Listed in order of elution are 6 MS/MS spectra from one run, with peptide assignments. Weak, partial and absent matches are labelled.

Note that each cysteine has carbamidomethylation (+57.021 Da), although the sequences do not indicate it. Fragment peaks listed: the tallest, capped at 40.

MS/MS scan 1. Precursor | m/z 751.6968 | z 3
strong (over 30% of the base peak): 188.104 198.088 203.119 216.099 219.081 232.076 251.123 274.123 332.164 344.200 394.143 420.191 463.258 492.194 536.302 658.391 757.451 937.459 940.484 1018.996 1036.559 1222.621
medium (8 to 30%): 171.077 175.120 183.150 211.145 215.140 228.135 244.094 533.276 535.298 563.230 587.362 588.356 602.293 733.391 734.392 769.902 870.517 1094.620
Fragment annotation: 175.120 y1; 870.517 y7; 1094.620 y9; 769.902 y13++; 937.459 y16++; 1018.996 y17++; 216.099 b2; 198.088 b2-H2O; 188.104 a2
Proposed peptide: NTYGYDSEVESHINNLQIR isolated at M+1
ID confidence: 90%
Could also be: -
Theoretical neutral mass: 2251.0505 Da | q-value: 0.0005 | Protein match: Tetraspanin (NEMVEDRAFT_v1g171463, A7SK25) | Position in protein: 129-147 | Protein's organism: Nematostella vectensis | Precursor neutral mass: 2252.069 Da (M+1 peak)

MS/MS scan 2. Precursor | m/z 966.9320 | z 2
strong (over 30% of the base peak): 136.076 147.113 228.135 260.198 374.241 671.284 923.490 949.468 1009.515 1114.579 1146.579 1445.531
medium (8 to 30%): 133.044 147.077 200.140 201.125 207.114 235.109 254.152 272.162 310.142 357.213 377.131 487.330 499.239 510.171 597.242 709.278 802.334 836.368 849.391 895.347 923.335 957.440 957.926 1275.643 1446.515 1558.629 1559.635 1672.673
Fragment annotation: 147.113 y1; 260.198 y2; 374.241 y3; 487.330 y4; 1009.515 y9; 1146.579 y10; 1275.643 y11; 849.391 y14++; 235.109 b2; 510.171 b4; 923.335 b7; 1445.531 b12; 1558.629 b13; 1672.673 b14; 357.213 y3-NH3; 377.131 b3-H2O; 207.114 a2; 895.347 a7; 957.440 parent-H2O++; 957.926 parent-NH3++; 200.140 int IN-CO; 228.135 int IN; 133.044 immonium C(cam); 1559.635 b13 M+1
Proposed peptide: FSCDFEHGTCGFINLK isolated at M+1
ID confidence: 99%
Could also be: -
Theoretical neutral mass: 1930.8342 Da | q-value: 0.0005 | Protein match: Trypsin-containing gene product B (trypsinB, A0A1T4JH32) | Position in protein: 387-402 | Protein's organism: Nematostella vectensis | Precursor neutral mass: 1931.849 Da (M+1 peak)

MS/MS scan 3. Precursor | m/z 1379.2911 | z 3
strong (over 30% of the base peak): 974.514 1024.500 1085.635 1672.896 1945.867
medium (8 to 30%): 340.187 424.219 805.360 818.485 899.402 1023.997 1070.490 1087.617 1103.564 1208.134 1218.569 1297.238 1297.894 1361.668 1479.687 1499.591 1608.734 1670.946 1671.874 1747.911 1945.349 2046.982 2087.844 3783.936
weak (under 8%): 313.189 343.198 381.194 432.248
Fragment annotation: 432.248 y4; 974.514 y9; 1103.564 y10; 1218.569 y11; 1479.687 y13; 1608.734 y14; 2046.982 y18; 1023.997 y18++; 1945.349 y36++; 1297.238 y36+++; 1070.490 b11; 2087.844 b20; 313.189 int PSK; 340.187 int PEL; 1024.500 y18++ M+1; 1945.867 y36++ M+1
Proposed peptide: FPPPEMGSGAVN(deam)AEDEDDEVPELVENFDEPSKTEGVEK isolated at M+2
ID confidence: 55%
Could also be: FPPPEMGSGAVNAEDEDDEVPELVENFDEPSKTEGVEK isolated at M+3 (confidence 5%)
Precursor neutral mass: 4134.851 Da (M+2 peak)

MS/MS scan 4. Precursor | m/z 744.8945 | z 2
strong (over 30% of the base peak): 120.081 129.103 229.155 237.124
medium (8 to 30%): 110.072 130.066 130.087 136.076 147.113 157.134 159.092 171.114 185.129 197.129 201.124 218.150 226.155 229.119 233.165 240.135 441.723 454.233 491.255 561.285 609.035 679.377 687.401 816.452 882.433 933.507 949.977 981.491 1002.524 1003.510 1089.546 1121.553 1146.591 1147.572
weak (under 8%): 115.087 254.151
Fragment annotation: 237.124 y2; 882.433 b8; 441.723 b8++; 981.491 b9; 491.255 b9++; 1121.553 b11-H2O; 561.285 b11-H2O++; 454.233 int PINE; 120.081 immonium F
Proposed peptide: NKDPINEAVASLFA
ID confidence: 55%
Could also be: -
Precursor neutral mass: 1487.774 Da

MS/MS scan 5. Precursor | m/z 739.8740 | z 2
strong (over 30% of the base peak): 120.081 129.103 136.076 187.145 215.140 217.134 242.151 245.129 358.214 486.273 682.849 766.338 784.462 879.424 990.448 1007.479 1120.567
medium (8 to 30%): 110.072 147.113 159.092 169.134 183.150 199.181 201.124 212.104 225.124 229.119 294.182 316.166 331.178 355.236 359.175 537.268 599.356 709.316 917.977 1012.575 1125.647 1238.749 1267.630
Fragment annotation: 147.113 y1; 294.182 y2; 537.268 y4; 709.316 y6; 766.338 y7; 879.424 y8; 1007.479 y9; 1120.567 y10; 1267.630 y11; 682.849 y12++; 212.104 b2; 359.175 b3; 129.103 y1-H2O; 990.448 y9-NH3; 331.178 a3; 217.134 int PF-CO; 242.151 int LQ; 245.129 int PF; 355.236 int LQI; 358.214 int PFL; 486.273 int PFLQ; 599.356 int PFLQI; 120.081 immonium F
Proposed peptide: (carb)-APFLQIGGDNEFK
ID confidence: 75%
Could also be: -
Precursor neutral mass: 1477.733 Da

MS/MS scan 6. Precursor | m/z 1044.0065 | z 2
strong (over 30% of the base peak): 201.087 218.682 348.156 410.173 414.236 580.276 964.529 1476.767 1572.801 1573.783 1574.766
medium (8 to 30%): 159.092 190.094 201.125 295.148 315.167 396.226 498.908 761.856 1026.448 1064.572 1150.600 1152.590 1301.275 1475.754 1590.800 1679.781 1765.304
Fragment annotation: 580.276 y6; 964.529 y10; 1150.600 y11; 1475.754 y14; 1590.800 y15; 201.087 b2; 348.156 b3; 201.125 y2-NH3; 1572.801 y15-H2O; 1573.783 y15-NH3; 1574.766 b14-H2O; 410.173 int FFD; 159.092 immonium W; 1476.767 y14 M+1
Proposed peptide: AEFFDPDIWASLISMSGAK isolated at M+2
ID confidence: 90%
Could also be: -
Theoretical neutral mass: 2083.9925 Da | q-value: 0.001 | Protein match: alpha-L-fucosidase (NEMVEDRAFT_v1g198796, A7RLD1) | Position in protein: 101-119 | Protein's organism: Nematostella vectensis | Precursor neutral mass: 2085.998 Da (M+2 peak)

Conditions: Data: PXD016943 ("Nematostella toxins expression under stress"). The sample originates from Nematostella vectensis. Conditions of this sample: material: whole polyps (3 females pooled); strain: North Carolina population; treatment: control (20 °C, normal conditions). Protease: trypsin. Spectra were acquired by HCD fragmentation; the instrument was Q Exactive.